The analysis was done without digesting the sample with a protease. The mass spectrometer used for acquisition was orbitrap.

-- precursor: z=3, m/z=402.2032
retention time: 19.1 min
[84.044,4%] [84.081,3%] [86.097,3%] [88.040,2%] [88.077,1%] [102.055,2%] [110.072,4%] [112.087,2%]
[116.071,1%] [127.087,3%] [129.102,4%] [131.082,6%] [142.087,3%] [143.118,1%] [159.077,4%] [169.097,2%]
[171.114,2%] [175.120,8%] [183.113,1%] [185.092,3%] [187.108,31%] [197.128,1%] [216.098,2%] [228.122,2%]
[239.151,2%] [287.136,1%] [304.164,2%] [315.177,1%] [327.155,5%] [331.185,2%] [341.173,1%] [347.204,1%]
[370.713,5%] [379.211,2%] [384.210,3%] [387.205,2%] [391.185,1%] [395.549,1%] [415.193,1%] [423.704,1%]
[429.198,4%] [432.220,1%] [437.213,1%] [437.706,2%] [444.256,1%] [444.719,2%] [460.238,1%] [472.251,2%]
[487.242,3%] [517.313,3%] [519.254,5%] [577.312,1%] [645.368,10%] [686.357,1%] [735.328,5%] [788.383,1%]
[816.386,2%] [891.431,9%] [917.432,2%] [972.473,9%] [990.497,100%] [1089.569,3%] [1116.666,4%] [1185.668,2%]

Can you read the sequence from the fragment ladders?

A neutral mass of 1203.588 Da follows from the precursor at m/z 402.2032 with charge 3+.

Beginning at water plus a proton (19.018), read the y ions from the C-terminus:
y1 175.120: +156.102 = R
y2 304.164: +129.044 = E
y3 432.220: +128.056 = Q
y4 519.254: +87.034 = S
y6 735.328: +216.074 = a gap that fits C + L/I, or D + T, or E + S (order open)
y7 891.431: +156.103 = R
y8 990.497: +99.066 = V
y9 1089.569: +99.072 = V
The last y ion falls 115.03 short of MH+, which corresponds to D

Sequence with mass gaps: DVVR[gap 216.074]SQER.

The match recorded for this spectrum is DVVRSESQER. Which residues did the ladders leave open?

216.074 Da is SE, whose residues add up to 216.075.
Its calculated mass is 1203.584 Da, and the precursor gives 1203.588.

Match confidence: confident, 99%
Ion assignments: 84.044 -> E-H2O immonium, 88.040 -> a1, 102.055 -> E immonium, 112.087 -> R-NH3 immonium, 175.120 -> y1, 187.108 -> a2, 216.098 -> int(SQ), 287.136 -> y2-NH3, 304.164 -> y2, 415.193 -> y3-NH3, 432.220 -> y3, 437.213 -> y7-H2O++, 437.706 -> y7-NH3++, 472.251 -> int(VRSE), 487.242 -> y8-NH3++, 519.254 -> y4, 686.357 -> b6, 735.328 -> y6, 891.431 -> y7, 990.497 -> y8, 1089.569 -> y9